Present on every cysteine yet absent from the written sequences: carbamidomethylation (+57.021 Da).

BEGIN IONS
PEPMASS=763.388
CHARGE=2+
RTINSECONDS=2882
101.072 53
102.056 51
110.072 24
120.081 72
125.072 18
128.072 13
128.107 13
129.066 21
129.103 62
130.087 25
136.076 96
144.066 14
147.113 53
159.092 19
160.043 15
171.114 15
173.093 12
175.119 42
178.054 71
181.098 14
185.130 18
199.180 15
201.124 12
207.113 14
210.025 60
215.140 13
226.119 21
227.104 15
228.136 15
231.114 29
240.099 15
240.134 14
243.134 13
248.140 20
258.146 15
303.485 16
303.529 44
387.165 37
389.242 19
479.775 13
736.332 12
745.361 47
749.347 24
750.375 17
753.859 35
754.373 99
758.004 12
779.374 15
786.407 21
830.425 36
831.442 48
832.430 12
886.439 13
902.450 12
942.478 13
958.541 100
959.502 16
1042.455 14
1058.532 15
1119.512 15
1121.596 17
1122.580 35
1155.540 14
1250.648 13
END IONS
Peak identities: y1 +K 147.113, y3 +IE 389.242, y7 831.442, y8 +Q 959.502, y9 +Y 1122.580, y10 +Q 1250.648, y1-H2O 129.103, y1-NH3 130.087, y2-H2O 258.146, y8-NH3 942.478, b3-NH3 387.165, b9-H2O 1119.512, a1 101.072, a2 248.140, precursor-H2O 2+ 754.373, immonium E 102.056, immonium F 120.081, immonium Y 136.076
Top hit: QFQYQDDVLIEK (confidence 99%)
Modified residues: none
Formula: C69H104N16O23
Bonds covered: 6 of 11
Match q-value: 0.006
Precursor neutral mass: 1524.761 Da
Order not shown by the fragments: Q1-F2, D6-L9, I10-E11

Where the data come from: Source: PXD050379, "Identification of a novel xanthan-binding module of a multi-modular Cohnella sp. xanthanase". The sample derives from Cohnella sp. Experimental condition: strain: 56 VKM B-36720; genome: JAZDQE000000000; material: culture supernatant (secretome); extract: in-gel tryptic digest. Proteolytic enzyme: trypsin. The peptide ions were fragmented by HCD; the mass spectrometer was Q Exactive HF.